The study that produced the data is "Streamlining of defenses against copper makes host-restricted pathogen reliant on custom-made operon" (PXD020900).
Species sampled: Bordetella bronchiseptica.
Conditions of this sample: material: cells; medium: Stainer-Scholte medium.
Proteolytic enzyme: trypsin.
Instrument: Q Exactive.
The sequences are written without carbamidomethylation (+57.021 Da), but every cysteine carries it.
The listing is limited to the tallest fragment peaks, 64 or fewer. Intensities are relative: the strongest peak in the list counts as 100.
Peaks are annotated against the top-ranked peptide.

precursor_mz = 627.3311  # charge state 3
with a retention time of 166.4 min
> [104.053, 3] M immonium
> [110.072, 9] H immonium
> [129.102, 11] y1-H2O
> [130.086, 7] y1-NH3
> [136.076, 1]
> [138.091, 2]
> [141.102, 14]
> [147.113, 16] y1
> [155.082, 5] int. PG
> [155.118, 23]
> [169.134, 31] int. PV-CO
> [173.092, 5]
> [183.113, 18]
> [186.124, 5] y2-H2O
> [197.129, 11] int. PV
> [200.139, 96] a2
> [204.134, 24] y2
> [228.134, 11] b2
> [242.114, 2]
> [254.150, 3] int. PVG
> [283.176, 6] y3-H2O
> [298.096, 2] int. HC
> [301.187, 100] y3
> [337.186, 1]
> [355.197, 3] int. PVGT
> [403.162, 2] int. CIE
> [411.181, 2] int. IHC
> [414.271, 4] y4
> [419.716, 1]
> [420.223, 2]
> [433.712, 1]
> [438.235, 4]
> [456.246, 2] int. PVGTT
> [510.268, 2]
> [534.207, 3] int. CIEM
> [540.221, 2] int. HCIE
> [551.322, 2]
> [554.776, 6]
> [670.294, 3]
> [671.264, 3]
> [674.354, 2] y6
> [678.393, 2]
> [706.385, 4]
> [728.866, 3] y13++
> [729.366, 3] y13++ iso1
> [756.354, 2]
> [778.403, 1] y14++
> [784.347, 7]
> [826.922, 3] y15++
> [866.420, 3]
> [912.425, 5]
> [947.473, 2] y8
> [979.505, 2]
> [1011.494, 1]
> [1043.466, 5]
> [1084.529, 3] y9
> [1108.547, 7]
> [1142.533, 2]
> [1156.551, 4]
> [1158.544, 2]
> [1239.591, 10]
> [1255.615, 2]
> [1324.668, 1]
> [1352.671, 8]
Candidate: NIPVGTTIHCIEMIPGK, 99%
Modifications: only the fixed ones | Mass error: +1.0 ppm | Bond coverage: 10 of 16 | Order taken from the database: N1-I2, G5-I8, C10-I11, E12-M13